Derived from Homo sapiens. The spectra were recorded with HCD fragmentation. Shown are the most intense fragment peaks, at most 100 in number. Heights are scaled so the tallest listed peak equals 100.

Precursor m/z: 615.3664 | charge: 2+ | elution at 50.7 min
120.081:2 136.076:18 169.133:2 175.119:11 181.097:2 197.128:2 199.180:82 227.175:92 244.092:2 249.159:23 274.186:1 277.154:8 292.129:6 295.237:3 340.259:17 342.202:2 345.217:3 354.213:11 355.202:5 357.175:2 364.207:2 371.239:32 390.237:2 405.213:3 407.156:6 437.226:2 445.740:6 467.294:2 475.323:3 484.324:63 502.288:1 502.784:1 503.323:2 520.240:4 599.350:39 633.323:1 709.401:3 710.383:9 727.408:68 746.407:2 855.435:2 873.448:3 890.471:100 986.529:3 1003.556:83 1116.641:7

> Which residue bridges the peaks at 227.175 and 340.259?
With a residue mass of 113.084, leucine or isoleucine (L/I) matches the gap of 113.084.

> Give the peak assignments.
y(1) +R = 175.119 | y(2) +V = 274.186 | y(3) +P = 371.239 | y(4) +L = 484.324 | y(5) +D = 599.350 | y(6) +Q = 727.408 | y(6)^2 = 364.207 | y(7) +Y = 890.471 | y(7)^2 = 445.740 | y(8) +L = 1003.556 | y(9) +L = 1116.641 | b(2) +LL = 227.175 | b(3) +L = 340.259 | b(4) +Y = 503.323 | b(6) +QD = 746.407 | y(3)-NH3 = 354.213 | y(4)-NH3 = 467.294 | y(6)-H2O = 709.401 | y(6)-NH3 = 710.383 | y(6)-H2O^2 = 355.202 | y(7)-NH3 = 873.448 | y(7)-NH3^2 = 437.226 | y(8)-NH3 = 986.529 | a(2) = 199.180 | a(4) = 475.323 | internal-PV-CO = 169.133 | internal-PV = 197.128 | internal-QD = 244.092 | internal-LY-CO = 249.159 | internal-LY = 277.154 | internal-YQ = 292.129 | internal-QDL = 357.175 | internal-LLY = 390.237 | internal-LYQ = 405.213 | internal-YQD = 407.156 | internal-LYQD = 520.240 | Y immonium = 136.076

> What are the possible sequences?
LLLYQDLPVR, 0.99

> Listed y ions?
y1, y2, y3, y4, y5, y6, y7, y8 and y9.